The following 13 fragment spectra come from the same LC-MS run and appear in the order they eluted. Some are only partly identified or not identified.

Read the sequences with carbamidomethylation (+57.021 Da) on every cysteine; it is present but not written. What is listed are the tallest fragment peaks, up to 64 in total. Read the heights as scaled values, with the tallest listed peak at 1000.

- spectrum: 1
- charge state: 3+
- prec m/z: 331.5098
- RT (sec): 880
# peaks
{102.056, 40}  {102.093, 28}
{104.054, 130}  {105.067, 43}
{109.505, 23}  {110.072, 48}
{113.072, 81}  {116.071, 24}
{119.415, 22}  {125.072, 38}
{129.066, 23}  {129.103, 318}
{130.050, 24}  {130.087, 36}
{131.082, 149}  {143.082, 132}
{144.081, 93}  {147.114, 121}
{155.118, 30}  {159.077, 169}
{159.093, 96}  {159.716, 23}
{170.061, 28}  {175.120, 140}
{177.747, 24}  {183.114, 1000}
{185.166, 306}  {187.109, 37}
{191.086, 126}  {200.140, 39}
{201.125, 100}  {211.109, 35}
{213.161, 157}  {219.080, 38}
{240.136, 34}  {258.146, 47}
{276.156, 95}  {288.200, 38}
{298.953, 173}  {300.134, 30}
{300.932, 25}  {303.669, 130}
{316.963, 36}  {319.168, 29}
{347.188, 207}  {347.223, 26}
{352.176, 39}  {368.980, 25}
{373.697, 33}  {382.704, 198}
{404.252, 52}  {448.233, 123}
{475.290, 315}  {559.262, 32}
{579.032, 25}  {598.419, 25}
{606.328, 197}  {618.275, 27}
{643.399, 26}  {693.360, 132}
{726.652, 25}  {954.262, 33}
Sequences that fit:
  EVASMAKEK - very strong
Molecular formula: C41H73N11O15S; Neutral mass: 991.508 Da
Ion assignments:
y1-H2O	129.10
y4	475.29
y6^2	347.19
y7^2	382.70
y5	606.33
y6	693.36
immonium M	104.05
y5^2	303.67
y1	147.11
a2	201.13
y2	276.16
y3	404.25
y2-H2O	258.15
a1	102.06
y1-NH3	130.09
b2-H2O	211.11
y7-H2O^2	373.70

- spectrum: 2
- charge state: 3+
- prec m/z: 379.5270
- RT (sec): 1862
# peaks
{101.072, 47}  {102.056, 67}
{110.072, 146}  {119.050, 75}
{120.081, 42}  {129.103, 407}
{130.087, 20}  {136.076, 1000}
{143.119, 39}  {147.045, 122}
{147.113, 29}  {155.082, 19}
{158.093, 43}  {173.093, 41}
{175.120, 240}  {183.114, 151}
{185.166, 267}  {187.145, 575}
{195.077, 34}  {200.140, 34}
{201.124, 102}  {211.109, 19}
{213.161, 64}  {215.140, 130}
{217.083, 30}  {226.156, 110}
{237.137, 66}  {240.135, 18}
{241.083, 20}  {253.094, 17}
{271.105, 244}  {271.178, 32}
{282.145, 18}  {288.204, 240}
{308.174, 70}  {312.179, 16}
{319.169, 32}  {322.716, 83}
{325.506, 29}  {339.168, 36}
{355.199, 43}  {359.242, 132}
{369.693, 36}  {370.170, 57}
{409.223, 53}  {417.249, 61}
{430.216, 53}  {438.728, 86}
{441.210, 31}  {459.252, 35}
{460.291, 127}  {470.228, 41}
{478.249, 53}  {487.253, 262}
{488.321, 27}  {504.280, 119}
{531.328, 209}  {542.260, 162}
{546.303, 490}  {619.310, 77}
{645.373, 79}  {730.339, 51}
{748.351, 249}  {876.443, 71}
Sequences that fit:
  YPKEDSEIR - very strong
Molecular formula: C49H77N13O18; Neutral mass: 1135.559 Da
Ion assignments:
immonium Y	136.08
y8^2	487.25
y6	748.35
y1	175.12
y2	288.20
y4	504.28
y7^2	438.73
y5	619.31
y7	876.44
immonium E	102.06
y3	417.25
y7-NH3^2	430.22
y8-H2O^2	478.25
y6-H2O	730.34
int(PKE)	355.20
y1-NH3	158.09
int(PKED)	470.23
y2-NH3	271.18

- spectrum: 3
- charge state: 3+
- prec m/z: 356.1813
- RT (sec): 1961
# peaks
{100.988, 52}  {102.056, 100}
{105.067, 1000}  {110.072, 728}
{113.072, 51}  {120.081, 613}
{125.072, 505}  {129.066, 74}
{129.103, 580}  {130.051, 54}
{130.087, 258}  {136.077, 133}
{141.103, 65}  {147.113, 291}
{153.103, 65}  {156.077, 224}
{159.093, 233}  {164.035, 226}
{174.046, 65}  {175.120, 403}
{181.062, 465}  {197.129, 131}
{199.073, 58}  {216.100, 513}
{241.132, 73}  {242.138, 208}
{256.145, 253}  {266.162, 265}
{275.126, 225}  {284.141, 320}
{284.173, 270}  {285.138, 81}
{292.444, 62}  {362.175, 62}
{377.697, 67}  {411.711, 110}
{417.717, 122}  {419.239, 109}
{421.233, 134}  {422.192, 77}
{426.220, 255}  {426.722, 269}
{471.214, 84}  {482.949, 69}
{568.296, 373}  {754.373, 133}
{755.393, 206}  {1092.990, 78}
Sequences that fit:
  SQPWFHHK - very strong
Molecular formula: C51H67N15O11; Neutral mass: 1065.522 Da
Ion assignments:
immonium H	110.07
immonium F	120.08
y1-H2O	129.10
b2	216.10
y4	568.30
y1	147.11
y2	284.17
y6^2 iso1	426.72
y2-H2O	266.16
y1-NH3	130.09
y6^2	426.22
immonium W	159.09
y3	421.23
y5	754.37
int(WFH)	471.21
int(FHH)	422.19
y5^2	377.70
b2-NH3	199.07

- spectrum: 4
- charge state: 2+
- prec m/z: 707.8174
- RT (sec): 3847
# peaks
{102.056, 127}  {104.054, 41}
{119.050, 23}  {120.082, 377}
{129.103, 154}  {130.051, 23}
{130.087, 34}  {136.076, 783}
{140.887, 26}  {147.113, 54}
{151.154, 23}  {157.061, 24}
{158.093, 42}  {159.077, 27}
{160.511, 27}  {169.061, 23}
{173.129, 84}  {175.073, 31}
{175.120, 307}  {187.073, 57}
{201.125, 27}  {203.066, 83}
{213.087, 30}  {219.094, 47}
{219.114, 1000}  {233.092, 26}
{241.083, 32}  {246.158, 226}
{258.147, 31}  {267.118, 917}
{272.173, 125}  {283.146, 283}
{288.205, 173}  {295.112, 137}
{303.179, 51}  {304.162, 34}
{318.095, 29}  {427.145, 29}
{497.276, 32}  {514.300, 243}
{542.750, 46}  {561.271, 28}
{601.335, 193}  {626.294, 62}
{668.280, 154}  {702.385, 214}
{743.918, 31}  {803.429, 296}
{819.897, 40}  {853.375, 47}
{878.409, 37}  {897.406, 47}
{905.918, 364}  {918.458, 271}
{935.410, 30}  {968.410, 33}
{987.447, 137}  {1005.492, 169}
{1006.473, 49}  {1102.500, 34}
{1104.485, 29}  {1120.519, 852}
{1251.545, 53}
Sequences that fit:
  YMN[Deamidated]SDTTSPELR - very strong
Molecular formula: C58H91N15O24S; Neutral mass: 1413.620 Da
Ion assignments:
a2	267.12
y10	1120.52
immonium Y	136.08
y1	175.12
y7	803.43
y8	918.46
y4	514.30
y6	702.39
y5	601.34
y2	288.21
y9	1005.49
b2	295.11
immonium E	102.06
int(N[Deamidated]S)	203.07
y11	1251.55
y1-NH3	158.09
immonium M	104.05
y10-H2O	1102.50
y4-NH3	497.28
int(N[Deamidated]S-CO)	175.07
int(N[Deamidated]SD)	318.10

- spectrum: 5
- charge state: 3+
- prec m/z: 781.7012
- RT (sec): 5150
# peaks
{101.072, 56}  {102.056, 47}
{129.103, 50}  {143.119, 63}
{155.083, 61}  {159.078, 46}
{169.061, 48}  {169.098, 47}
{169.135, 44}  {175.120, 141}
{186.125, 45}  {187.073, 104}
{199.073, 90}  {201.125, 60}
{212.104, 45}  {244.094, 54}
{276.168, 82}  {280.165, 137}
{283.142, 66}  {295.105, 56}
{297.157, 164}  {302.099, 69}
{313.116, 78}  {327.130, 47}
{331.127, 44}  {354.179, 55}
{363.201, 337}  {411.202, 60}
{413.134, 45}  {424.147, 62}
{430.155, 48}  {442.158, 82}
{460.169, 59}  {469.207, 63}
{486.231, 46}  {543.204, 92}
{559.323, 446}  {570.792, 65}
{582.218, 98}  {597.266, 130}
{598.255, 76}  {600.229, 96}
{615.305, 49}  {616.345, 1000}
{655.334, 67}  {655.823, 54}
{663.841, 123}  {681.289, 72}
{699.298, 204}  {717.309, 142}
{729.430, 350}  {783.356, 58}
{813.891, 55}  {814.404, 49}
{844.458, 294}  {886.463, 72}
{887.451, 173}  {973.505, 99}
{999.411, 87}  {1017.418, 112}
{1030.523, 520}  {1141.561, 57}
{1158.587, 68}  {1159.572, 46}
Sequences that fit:
  EGGSETGVGEGGPAQGEDLGPVSTR - very strong
Molecular formula: C94H151N29O41; Neutral mass: 2342.082 Da
Ion assignments:
y6	616.35
y10	1030.52
y5	559.32
y7	729.43
y3	363.20
y8	844.46
b8-H2O	699.30
int(PAQ)	297.16
b8	717.31
y1	175.12
y5^2	280.17
y13^2	663.84
b12	1017.42
b2	187.07
y9	973.51
b7-H2O	600.23
b6-H2O	543.20
b12-H2O	999.41
b5-H2O	442.16
y2	276.17
b4-H2O	313.12
int(GED)	302.10
y11	1158.59
int(GGPA)	283.14
y11-H2O^2	570.79
int(GP)	155.08
b5	460.17
y11-NH3	1141.56
immonium Q	101.07
y17^2	813.89
int(GPAQ)	354.18
b3	244.09
b2-H2O	169.06
int(PA)	169.10
a1	102.06
a2	159.08
int(GGP)	212.10
b4	331.13

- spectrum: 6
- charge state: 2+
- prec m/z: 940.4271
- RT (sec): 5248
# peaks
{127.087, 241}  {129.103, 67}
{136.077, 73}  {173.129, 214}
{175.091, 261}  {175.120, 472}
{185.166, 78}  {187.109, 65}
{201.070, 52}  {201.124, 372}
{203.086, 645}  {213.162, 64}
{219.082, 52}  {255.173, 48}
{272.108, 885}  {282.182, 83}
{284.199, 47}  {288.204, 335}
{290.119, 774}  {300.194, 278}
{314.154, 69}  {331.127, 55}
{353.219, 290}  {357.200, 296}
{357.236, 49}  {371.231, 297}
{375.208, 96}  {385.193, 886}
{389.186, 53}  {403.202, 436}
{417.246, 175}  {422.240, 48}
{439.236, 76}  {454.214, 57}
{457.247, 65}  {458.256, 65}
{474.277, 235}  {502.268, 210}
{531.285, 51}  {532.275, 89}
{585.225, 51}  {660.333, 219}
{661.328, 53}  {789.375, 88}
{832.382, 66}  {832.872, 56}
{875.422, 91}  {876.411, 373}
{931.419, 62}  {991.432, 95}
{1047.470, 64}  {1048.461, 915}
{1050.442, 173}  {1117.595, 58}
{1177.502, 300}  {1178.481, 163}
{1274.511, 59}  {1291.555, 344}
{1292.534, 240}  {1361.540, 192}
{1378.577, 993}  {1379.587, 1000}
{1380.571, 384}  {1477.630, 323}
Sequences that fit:
  AMSLVSNEGDSEQN[Deamidated]EIR - strong
  AMSLVSNEGDSEQ[Deamidated]NEIR - very weak
Molecular formula: C74H122N22O33S; Neutral mass: 1878.840 Da
Ion assignments (top candidate):
y12 iso1	1379.59
y12	1378.58
y9	1048.46
b4-H2O	385.19
b3-H2O	272.11
b3	290.12
b2	203.09
y1	175.12
b4	403.20
y7	876.41
int(SL)	201.12
y11	1291.56
y2	288.20
y13	1477.63
y10	1177.50
int(SLV)	300.19
a2	175.09
a5	474.28
y5	660.33
int(SL-CO)	173.13
b5	502.27
y12-NH3	1361.54
y3	417.25
a4	375.21
y8	991.43
y4	532.28
y6	789.38
int(SLV-H2O)	282.18
int(LV-CO)	185.17
b8	832.38
int(VS)	187.11
int(LV)	213.16
parent-H2O^2	931.42
y11-NH3	1274.51
int(SNE)	331.13
int(MS)	219.08
int(MS-H2O)	201.07

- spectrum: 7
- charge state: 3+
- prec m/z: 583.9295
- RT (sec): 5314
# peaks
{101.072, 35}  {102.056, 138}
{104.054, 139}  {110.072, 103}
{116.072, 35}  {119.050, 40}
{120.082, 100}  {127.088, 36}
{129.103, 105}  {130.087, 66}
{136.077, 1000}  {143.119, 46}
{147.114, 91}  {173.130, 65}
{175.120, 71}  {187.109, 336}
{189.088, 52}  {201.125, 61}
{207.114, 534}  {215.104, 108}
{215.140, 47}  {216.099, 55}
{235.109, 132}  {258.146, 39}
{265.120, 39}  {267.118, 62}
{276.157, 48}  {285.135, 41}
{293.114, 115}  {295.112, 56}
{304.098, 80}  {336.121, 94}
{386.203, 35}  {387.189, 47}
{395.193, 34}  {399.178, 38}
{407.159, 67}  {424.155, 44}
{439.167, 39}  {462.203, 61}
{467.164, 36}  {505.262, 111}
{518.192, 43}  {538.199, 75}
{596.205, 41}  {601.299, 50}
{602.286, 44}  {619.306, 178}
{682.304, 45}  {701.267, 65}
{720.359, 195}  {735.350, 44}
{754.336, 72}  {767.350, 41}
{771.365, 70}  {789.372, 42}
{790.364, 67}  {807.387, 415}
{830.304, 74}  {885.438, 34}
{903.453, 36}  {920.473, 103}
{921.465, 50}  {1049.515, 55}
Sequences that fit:
  AYGDMYELSTNTQEK - very strong
Molecular formula: C74H112N18O29S; Neutral mass: 1748.767 Da
Ion assignments:
immonium Y	136.08
a2	207.11
y7	807.39
y6	720.36
y5	619.31
immonium M	104.05
immonium E	102.06
b2	235.11
int(YE)	293.11
y4	505.26
y1-H2O	129.10
y8	920.47
int(YGD)	336.12
y1	147.11
int(GDM)	304.10
b5	538.20
b7	830.30
b4	407.16
y7-NH3	790.36
y1-NH3	130.09
b6	701.27
int(LS-CO)	173.13
int(MY-CO)	267.12
int(LS)	201.13
int(MY)	295.11
int(TN)	216.10
y9	1049.52
int(ST)	189.09
y5-H2O	601.30
y2	276.16
y3-NH3	387.19
y5-NH3	602.29
int(MYE)	424.16
y7-H2O	789.37
int(YE-CO)	265.12
y2-H2O	258.15
int(YGDM)	467.16
y8-NH3	903.45
immonium Q	101.07
y3-H2O	386.20
y7-H2O^2	395.19

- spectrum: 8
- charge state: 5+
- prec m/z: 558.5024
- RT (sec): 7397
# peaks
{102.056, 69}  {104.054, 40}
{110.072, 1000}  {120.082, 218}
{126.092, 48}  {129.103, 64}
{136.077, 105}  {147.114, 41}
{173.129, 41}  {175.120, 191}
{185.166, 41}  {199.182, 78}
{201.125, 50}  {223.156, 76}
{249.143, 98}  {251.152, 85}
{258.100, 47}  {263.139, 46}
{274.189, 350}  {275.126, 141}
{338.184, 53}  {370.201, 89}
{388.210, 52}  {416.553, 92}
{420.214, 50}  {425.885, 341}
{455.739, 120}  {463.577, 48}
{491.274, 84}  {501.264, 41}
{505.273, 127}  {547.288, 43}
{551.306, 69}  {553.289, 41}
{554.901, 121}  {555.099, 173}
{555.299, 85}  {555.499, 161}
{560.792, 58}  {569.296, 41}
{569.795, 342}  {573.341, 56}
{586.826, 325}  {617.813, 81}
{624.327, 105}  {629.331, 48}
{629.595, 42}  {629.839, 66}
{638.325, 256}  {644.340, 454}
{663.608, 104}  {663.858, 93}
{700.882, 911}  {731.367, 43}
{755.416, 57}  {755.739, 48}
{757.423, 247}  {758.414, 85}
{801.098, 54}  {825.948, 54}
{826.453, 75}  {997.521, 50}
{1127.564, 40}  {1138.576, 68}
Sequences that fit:
  HHIHTK[Acetyl]NVEHIIDSLRNEGIEVR - strong
  [Acetyl]-HHIHTKNVEHIIDSLRNEGIEVR - very weak
Molecular formula: C120H194N40O37; Neutral mass: 2787.476 Da
Ion assignments (top candidate):
immonium H	110.07
y12^2	700.88
y11^2	644.34
y2	274.19
b9^2	569.80
b10^3	425.89
y10^2	586.83
b10^2	638.33
y13^2	757.42
y1	175.12
parent-NH3^5	555.10
parent-NH3^5 iso2	555.50
b2	275.13
b8^2	505.27
parent-H2O^5	554.90
b7^2	455.74
b3-H2O	370.20
parent-NH3^5 iso1	555.30
int(HI)	251.15
int(HI-CO)	223.16
y14^2 iso1	826.45
immonium E	102.06
b9	1138.58
b9-H2O^2	560.79
y19^3	755.42
y5	573.34
y20^3	801.10
y14^2	825.95
b3	388.21
int(SL)	201.13
b11^3	463.58
immonium K(ac)-NH3	126.09
b4^2	263.14
int(SL-CO)	173.13

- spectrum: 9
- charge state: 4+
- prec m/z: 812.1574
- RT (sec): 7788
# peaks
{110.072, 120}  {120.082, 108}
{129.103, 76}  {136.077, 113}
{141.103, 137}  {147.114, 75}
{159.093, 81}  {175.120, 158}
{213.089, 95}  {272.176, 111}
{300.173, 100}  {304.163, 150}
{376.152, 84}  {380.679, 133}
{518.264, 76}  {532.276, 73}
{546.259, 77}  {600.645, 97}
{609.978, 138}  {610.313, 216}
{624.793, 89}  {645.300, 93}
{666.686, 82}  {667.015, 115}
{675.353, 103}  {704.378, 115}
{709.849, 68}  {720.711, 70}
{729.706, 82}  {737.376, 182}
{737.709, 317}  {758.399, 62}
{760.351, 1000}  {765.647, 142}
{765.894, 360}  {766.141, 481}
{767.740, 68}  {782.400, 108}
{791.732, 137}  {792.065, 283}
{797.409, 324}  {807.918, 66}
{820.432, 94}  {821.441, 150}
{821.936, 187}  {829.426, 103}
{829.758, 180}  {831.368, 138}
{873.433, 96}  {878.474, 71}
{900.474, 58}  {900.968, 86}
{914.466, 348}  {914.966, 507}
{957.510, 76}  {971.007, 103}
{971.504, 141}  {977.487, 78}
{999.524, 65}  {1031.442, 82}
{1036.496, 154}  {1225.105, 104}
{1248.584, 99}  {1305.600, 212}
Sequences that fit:
  ADFREPN[Deamidated]AEVPRPIPHIGPDYIPTEEER - strong
Molecular formula: C144H217N39O47; Neutral mass: 3244.600 Da
Ion assignments:
y6	760.35
b16^2 iso1	914.97
b16^2	914.47
b14^2	797.41
b20^3 iso1	737.71
b21^3 iso1	792.07
b16^3 iso1	610.31
y11	1305.60
b20^3	737.38
b22^3 iso1	829.76
y1	175.12
y8	1036.50
y2	304.16
y25^3	971.50
b16^3	609.98
b7	831.37
b21^3	791.73
y6^2	380.68
immonium H	110.07
b18^3 iso1	667.02
immonium Y	136.08
immonium F	120.08
b17^2	971.01
b22^3	829.43
y10	1248.58
y7	873.43
int(PN[Deamidated])	213.09
y10^2	624.79
int(PDY)	376.15
b9	1031.44
b18^3	666.69
y12^2	709.85
b18^2	999.52

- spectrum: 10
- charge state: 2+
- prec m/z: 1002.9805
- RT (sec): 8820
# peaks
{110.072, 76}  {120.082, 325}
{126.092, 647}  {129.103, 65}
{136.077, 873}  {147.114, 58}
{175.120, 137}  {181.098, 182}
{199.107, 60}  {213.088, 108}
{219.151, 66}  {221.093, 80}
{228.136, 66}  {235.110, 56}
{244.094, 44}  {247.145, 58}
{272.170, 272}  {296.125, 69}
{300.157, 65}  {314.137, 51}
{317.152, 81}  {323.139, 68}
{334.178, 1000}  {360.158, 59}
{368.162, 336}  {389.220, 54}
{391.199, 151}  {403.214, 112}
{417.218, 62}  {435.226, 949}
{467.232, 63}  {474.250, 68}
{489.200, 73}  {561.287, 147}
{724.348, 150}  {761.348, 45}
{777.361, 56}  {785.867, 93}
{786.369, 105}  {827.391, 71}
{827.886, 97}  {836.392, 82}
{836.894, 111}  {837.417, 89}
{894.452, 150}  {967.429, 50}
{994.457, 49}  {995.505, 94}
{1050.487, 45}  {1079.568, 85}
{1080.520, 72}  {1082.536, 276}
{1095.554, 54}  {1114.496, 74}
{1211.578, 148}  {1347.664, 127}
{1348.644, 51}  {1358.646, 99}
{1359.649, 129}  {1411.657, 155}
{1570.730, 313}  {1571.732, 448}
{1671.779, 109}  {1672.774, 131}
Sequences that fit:
  [Acetyl]-YKTPDFESTGLYSAMPR - very strong
Molecular formula: C90H133N21O29S; Neutral mass: 2003.946 Da
Ion assignments:
b2	334.18
b3	435.23
immonium Y	136.08
y14 iso1	1571.73
immonium F	120.08
y14	1570.73
y10	1082.54
y2	272.17
int(TP-H2O)	181.10
y6	724.35
y8	894.45
y11	1211.58
y5	561.29
y1	175.12
y15 iso1	1672.77
y12 iso1	1359.65
y3	403.21
y15^2 iso1	836.89
y15	1671.78
int(PD)	213.09
y14^2 iso1	786.37
y12	1358.65
y15-NH3^2	827.89
y9	995.51
y14^2	785.87
y15^2	836.39
b2-NH3	317.15
int(PDFE)	489.20
y15-H2O^2	827.39
int(TPD-H2O)	296.13
y4	474.25
b3-H2O	417.22
int(TP)	199.11
int(PDF)	360.16
int(TPD)	314.14
parent-NH3^2	994.46

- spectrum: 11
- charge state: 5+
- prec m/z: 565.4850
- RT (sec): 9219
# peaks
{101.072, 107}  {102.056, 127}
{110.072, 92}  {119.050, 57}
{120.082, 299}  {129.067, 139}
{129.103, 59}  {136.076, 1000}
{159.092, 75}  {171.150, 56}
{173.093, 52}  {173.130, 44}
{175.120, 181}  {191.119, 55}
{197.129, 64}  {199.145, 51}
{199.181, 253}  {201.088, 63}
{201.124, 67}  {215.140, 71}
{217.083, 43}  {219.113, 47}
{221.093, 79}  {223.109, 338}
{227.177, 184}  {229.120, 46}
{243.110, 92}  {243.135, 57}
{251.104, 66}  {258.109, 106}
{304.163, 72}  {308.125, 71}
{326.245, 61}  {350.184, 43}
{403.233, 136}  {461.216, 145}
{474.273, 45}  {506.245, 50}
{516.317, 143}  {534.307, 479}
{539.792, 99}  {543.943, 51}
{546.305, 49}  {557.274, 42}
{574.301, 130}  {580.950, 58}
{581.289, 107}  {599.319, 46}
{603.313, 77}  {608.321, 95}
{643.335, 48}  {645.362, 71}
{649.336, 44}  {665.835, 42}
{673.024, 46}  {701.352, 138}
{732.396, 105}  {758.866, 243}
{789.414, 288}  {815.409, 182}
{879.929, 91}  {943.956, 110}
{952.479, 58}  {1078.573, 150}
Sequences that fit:
  FANQILSYGAELDADHPGFKDPVYR - very strong
Molecular formula: C129H187N33O39; Neutral mass: 2822.389 Da
Ion assignments:
immonium Y	136.08
y4	534.31
int(SY-CO)	223.11
immonium F	120.08
y13^2	758.87
y14^2	815.41
y1	175.12
y9	1078.57
b4	461.22
int(GA)	129.07
y12^2	701.35
b5	574.30
immonium E	102.06
y17^2	943.96
immonium Q	101.07
int(GAE)	258.11
y9^2	539.79
y10^2	608.32
int(NQ)	243.11
immonium H	110.07
y15^2	879.93
int(YG)	221.09
int(SYG)	308.13
int(EL-CO)	215.14
int(LS)	201.12
int(SY)	251.10
int(PV)	197.13
int(AE)	201.09
int(EL)	243.14
a2	191.12
int(AE-CO)	173.09
y14^3	543.94
y13^3	506.25
a5	546.31
b2	219.11
int(LD)	229.12
y10-H2O^2	599.32
int(LS-CO)	173.13
y5	649.34
b5-NH3	557.27
y11^2	665.84
Probable co-eluting peptide: IIVVMDAYGSELVER, charge 3, m/z 565.30; its peaks: b2 227.18, y2 304.16, b3 326.25, y3 403.23, y4 516.32, y5 645.36, y6 732.40, y7 789.41, y8 952.48

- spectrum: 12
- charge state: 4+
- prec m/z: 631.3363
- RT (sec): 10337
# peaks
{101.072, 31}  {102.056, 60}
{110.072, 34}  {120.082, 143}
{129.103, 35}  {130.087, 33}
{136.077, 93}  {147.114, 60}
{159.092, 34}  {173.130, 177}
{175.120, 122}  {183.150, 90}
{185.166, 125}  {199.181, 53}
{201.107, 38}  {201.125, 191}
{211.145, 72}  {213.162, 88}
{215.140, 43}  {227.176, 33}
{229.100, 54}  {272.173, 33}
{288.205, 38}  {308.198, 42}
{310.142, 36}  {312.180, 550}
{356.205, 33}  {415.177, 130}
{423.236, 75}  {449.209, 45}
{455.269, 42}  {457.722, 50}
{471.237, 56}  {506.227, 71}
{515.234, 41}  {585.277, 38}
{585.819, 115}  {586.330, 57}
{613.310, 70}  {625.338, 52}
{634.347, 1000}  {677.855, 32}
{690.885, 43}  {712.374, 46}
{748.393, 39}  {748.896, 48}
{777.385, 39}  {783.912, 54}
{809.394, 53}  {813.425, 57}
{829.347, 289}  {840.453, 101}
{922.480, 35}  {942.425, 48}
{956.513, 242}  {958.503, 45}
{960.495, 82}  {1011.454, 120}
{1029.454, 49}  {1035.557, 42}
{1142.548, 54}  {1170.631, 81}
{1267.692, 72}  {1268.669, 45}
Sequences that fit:
  AQRN[Deamidated]NEDISIIPPLFTVSVDHR - moderate
  AQRNN[Deamidated]EDISIIPPLFTVSVDHR - very weak
Neutral mass: 2521.316 Da
Ion assignments (top candidate):
y11^2	634.35
y2	312.18
b7	829.35
int(IS)	201.13
int(IS-CO)	173.13
immonium F	120.08
b7^2	415.18
y1	175.12
b9-H2O	1011.45
y10^2	585.82
int(IP-CO)	183.15
y8	960.50
y10	1170.63
y11^3	423.24
int(IP)	211.15
y11	1267.69
b9-H2O^2	506.23
y5	613.31
immonium E	102.06
y7	813.43
b4	471.24
b10	1142.55
int(II-CO)	199.18
y11-H2O^2	625.34
b9	1029.45
b8	942.43
y6	712.37
y12^2	690.89
int(PPLF)	455.27
int(IPP)	308.20
b9^2	515.23
b5	585.28
immonium H	110.07
b3	356.21
int(II)	227.18
immonium Q	101.07

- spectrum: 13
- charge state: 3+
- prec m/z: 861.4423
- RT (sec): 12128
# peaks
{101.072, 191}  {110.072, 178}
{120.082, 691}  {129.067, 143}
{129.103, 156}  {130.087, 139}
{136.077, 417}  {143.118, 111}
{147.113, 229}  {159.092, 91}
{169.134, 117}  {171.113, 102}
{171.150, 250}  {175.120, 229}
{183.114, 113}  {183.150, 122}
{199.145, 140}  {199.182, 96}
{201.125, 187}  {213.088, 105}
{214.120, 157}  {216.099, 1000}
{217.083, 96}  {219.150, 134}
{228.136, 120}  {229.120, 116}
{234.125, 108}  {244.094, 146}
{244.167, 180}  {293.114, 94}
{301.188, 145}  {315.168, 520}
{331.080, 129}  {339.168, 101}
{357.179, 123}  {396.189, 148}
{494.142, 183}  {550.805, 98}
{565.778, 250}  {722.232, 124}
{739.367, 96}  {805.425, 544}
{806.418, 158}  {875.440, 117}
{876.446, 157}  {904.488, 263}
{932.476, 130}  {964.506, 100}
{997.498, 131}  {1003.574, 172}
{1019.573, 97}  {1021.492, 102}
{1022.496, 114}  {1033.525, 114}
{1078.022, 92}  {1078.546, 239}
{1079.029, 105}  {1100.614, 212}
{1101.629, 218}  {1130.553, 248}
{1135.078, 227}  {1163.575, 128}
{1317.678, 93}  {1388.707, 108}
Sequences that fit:
  TNVLYELAQYASEPSEQ[Deamidated]ELLRK - strong
Molecular formula: C114H180N28O40; Neutral mass: 2581.305 Da
Ion assignments:
b2	216.10
b3	315.17
immonium Y	136.08
b8	904.49
y1	147.11
y9	1100.61
immonium Q	101.07
y1-H2O	129.10
y1-NH3	130.09
y15^2	875.44
y9^2	550.81

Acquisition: Species sampled: Homo sapiens. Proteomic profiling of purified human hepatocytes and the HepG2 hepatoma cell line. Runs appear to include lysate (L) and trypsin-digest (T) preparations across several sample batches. Digested with trypsin. The peptide ions were fragmented by HCD.